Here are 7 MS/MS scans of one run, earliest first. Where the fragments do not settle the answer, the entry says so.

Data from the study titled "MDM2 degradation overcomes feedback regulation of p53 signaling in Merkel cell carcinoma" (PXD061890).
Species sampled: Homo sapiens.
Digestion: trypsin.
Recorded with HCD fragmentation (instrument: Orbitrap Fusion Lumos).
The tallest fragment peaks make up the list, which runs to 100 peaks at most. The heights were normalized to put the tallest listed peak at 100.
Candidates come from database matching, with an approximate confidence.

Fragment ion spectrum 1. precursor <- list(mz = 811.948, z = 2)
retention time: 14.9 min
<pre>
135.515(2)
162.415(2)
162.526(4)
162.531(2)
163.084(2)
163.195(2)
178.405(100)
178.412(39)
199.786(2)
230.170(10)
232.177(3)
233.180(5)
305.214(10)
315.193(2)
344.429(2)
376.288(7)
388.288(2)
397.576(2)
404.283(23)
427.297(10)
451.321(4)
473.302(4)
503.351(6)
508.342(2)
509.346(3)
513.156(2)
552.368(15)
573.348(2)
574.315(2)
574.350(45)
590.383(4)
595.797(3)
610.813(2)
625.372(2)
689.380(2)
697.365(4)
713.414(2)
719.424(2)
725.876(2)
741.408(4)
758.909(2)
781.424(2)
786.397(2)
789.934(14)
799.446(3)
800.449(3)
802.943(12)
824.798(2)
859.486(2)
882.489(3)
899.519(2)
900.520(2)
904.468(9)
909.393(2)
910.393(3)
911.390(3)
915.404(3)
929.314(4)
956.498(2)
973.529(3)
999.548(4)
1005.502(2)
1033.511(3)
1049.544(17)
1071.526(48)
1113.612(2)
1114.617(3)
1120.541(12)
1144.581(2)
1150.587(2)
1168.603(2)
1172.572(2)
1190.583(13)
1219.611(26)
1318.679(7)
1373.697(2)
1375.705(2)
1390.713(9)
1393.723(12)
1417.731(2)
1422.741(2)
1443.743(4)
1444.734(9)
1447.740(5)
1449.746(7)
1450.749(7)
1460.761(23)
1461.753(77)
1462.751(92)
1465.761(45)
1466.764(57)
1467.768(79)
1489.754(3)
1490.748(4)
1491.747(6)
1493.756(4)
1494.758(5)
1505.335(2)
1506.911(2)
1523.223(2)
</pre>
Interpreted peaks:
305.214 → whole tag
376.288 → a(1)
404.283 → b(1)
451.321 → y(1)
503.351 → b(2)
552.368 → y(2)
590.383 → b(3)
713.414 → a(4)
741.408 → b(4)
802.943 → precursor-H2O++
882.489 → y(5)
956.498 → b(6)
1033.511 → y(6)
1071.526 → b(7)
1120.541 → y(7)
1144.581 → a(8)
1172.572 → b(8)
1219.611 → y(8)
Proposed sequence: [+304.2071]-VVSETNDTK[+304.2071] with a sodium ion in place of a proton (+21.982 Da) (unlocalised)
Estimated confidence: 90%

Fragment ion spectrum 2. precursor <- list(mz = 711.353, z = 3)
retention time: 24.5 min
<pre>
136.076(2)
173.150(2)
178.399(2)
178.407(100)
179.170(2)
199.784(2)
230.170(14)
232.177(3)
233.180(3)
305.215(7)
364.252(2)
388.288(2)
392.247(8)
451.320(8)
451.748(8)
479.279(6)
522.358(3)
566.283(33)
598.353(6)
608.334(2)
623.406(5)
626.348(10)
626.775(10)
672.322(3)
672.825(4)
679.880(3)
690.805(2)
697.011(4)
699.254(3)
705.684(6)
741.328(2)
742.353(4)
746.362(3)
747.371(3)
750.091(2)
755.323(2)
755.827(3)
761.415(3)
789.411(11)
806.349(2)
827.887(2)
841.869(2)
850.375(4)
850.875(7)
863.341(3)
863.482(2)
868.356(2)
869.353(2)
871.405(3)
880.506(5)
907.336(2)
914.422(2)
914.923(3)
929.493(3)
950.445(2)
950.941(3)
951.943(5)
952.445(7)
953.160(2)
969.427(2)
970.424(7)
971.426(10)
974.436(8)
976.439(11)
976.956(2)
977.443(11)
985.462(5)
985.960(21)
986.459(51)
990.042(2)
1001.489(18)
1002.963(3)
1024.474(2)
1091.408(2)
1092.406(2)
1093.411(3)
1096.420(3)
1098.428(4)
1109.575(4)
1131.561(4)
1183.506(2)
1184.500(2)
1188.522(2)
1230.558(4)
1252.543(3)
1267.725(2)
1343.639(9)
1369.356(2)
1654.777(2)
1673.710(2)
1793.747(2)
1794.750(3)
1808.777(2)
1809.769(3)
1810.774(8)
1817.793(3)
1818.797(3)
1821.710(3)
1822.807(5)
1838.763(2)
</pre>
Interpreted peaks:
136.076 → imm. Y
305.215 → whole tag
364.252 → a(1)
392.247 → b(1)
451.320 → y(1)
479.279 → b(2)
522.358 → y(2)
566.283 → y(8)++
598.353 → a(3)
608.334 → b(3)-H2O
623.406 → y(3)
626.348 → b(3)
672.322 → y(10)++
672.825 → y(10)++ isotope
705.684 → precursor-NH3+++
761.415 → a(4)
789.411 → b(4)
863.482 → y(5)-NH3
880.506 → y(5)
1001.489 → b(6)
1131.561 → y(8)
1252.543 → b(9)
1343.639 → y(10)
Proposed sequence: [+304.2071]-SSFYPDGGDQETAK[+304.2071] with a sodium ion in place of a proton (+21.982 Da) (unlocalised)
Estimated confidence: 90%

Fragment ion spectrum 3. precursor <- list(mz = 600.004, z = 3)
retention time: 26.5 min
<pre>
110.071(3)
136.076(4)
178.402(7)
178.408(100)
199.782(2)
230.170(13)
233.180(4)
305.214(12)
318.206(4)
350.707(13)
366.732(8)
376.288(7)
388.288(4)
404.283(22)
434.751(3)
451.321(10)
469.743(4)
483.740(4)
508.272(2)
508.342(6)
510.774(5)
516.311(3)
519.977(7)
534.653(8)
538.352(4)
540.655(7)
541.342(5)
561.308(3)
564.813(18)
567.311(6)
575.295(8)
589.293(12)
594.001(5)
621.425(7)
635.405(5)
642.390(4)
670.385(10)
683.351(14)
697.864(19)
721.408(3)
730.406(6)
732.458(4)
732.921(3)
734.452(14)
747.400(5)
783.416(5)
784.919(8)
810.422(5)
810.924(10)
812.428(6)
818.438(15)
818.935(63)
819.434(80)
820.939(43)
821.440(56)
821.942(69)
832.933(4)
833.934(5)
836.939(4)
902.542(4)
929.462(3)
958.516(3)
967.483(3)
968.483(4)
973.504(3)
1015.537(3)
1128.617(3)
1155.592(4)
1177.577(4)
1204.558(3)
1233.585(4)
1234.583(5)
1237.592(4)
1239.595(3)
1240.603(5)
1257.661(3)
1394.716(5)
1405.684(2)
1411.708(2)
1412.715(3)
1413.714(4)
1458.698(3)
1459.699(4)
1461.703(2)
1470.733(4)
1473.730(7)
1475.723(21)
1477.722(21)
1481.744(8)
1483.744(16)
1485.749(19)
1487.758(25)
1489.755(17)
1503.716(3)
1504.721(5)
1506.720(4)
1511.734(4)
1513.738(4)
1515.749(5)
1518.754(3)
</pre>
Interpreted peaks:
110.071 → imm. H
305.214 → whole tag
366.732 → y(4)-H2O++
376.288 → a(1)
404.283 → b(1)
451.321 → y(1)
508.272 → y(6)++
508.342 → y(2)
541.342 → b(2)
564.813 → y(7)++
589.293 → b(7)++
594.001 → precursor-H2O+++
621.425 → y(3)
642.390 → a(3)
670.385 → b(3)
697.864 → y(9)++
732.458 → y(4)-H2O
1015.537 → y(6)
1128.617 → y(7)
1177.577 → b(7)
1257.661 → y(8)
1394.716 → y(9)
Proposed sequence: [+304.2071]-VHELNEEIGK[+304.2071] and a sodium ion in place of a proton (+21.982 Da), position not fixed by the fragments
Estimated confidence: 90%

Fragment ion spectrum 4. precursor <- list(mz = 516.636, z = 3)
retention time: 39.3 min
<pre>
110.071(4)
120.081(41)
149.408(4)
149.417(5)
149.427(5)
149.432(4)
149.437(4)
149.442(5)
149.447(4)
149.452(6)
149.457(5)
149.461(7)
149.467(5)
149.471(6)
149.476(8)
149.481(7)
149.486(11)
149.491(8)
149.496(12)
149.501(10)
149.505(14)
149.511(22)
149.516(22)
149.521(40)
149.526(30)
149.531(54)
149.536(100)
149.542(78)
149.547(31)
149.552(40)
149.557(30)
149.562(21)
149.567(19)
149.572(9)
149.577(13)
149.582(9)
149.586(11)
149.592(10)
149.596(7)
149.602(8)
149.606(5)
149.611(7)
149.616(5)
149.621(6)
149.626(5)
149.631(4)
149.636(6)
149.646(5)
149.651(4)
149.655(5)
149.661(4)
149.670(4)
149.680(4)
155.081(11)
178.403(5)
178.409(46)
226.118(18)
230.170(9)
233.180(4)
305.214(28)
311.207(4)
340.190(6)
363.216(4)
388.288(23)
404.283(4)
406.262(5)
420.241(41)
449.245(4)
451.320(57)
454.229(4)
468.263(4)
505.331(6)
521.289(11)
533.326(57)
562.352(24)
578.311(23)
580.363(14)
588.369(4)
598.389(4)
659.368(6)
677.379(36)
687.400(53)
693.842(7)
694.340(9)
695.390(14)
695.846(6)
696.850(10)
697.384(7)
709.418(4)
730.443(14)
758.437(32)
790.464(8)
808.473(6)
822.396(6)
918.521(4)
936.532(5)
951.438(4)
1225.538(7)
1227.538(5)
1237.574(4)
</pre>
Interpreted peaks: nothing assigned
Proposed sequence: none found

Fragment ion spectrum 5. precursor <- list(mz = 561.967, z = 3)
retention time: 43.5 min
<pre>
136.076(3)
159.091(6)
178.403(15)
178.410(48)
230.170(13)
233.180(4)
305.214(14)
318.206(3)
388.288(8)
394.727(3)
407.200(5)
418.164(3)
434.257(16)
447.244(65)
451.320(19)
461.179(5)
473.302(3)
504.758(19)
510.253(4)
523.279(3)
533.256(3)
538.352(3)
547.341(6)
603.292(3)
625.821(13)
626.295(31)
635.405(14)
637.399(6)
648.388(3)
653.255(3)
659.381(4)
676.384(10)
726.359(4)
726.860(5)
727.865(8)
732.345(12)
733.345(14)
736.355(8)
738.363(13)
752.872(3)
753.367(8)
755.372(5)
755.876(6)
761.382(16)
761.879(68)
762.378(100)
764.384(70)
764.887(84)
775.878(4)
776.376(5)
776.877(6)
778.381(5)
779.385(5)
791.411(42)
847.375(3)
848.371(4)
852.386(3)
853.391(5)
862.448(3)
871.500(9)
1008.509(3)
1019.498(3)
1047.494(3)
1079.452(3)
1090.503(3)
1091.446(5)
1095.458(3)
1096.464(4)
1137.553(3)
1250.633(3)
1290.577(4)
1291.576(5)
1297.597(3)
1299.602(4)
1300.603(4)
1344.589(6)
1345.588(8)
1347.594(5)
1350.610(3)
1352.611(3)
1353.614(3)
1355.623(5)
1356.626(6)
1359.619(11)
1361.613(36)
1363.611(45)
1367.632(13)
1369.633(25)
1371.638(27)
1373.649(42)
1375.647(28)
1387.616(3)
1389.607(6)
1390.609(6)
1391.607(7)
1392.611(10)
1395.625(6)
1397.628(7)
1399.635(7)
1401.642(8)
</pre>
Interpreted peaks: nothing assigned
Proposed sequence: no confident match

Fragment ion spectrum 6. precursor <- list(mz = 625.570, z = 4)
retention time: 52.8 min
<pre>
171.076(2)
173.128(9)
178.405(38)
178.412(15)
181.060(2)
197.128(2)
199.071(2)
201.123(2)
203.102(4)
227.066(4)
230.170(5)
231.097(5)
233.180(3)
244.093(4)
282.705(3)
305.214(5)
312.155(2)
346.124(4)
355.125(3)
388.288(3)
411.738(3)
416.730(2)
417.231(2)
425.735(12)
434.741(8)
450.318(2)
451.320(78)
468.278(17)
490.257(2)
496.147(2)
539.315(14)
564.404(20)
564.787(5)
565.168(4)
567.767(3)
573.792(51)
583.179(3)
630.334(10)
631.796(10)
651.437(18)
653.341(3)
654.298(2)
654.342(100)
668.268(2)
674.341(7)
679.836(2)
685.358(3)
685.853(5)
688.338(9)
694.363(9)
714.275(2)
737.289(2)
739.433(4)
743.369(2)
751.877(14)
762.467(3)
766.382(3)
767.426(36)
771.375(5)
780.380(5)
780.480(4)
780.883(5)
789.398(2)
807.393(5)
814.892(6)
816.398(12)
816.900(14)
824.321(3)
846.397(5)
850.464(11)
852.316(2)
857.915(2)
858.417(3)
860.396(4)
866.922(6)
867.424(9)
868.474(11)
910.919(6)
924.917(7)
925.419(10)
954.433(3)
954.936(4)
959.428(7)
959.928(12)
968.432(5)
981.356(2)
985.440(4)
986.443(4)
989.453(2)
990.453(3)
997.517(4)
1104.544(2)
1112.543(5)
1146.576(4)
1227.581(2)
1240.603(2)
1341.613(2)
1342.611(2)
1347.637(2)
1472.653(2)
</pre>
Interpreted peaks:
173.128 → internal SL-CO
201.123 → internal SL
203.102 → internal TE-CO
231.097 → internal TE
244.093 → internal DQ
282.705 → y(2)++
305.214 → whole tag
346.124 → internal TED
451.320 → y(1)
468.278 → b(1)
496.147 → internal PSC[+57.0215]E[+21.9819]
539.315 → b(2)
564.404 → y(2)
564.787 → y(7)-H2O++
573.792 → y(7)++
583.179 → internal PSC[+57.0215]E[+21.9819]S
630.334 → y(8)++
651.437 → y(3)
654.342 → b(3)
685.358 → y(9)-H2O++
685.853 → y(9)-NH3++
694.363 → y(9)++
739.433 → a(4)
743.369 → y(10)-NH3++
751.877 → y(10)++
767.426 → b(4)
807.393 → y(11)-H2O++
816.398 → y(11)++
816.900 → y(11)++ isotope
850.464 → b(5)-H2O
857.915 → y(12)-H2O++
858.417 → y(12)-NH3++
866.922 → y(12)++
867.424 → y(12)++ isotope
868.474 → b(5)
997.517 → b(6)
1112.543 → b(7)
1146.576 → y(7)
1240.603 → b(8)
Proposed sequence: [+304.2071]-YADLTEDQLPSC[+57.0215]ESLK[+304.2071], carrying a sodium ion in place of a proton (+21.982 Da) at an undetermined site
Estimated confidence: 90%

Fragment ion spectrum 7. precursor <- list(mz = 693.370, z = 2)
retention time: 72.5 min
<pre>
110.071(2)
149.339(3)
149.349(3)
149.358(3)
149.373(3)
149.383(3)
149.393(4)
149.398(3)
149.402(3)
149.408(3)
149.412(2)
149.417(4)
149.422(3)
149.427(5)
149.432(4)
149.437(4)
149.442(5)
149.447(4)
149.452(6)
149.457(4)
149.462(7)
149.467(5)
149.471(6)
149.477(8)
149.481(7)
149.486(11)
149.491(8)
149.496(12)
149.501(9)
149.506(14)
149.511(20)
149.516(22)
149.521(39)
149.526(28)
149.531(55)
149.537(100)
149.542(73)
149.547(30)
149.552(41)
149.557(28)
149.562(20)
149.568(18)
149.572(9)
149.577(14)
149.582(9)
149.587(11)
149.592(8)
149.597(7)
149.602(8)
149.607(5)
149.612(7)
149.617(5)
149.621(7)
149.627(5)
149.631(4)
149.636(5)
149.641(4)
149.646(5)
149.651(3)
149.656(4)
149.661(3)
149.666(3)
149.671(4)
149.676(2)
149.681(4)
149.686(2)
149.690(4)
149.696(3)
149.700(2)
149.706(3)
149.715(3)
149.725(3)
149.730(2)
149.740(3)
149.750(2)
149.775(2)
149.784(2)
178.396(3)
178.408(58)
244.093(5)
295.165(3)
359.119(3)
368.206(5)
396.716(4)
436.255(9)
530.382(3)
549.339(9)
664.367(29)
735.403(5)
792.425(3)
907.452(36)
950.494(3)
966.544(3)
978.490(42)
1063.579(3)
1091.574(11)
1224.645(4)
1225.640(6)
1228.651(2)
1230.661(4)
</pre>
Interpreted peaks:
295.165 → y(2)
436.255 → b(1)
549.339 → b(2)
664.367 → b(3)
735.403 → b(4)
792.425 → b(5)
907.452 → b(6)
950.494 → a(7)
978.490 → b(7)
1063.579 → a(8)
1091.574 → b(8)
Proposed sequence: [+304.2071]-MIDAGDALIY
Estimated confidence: 90%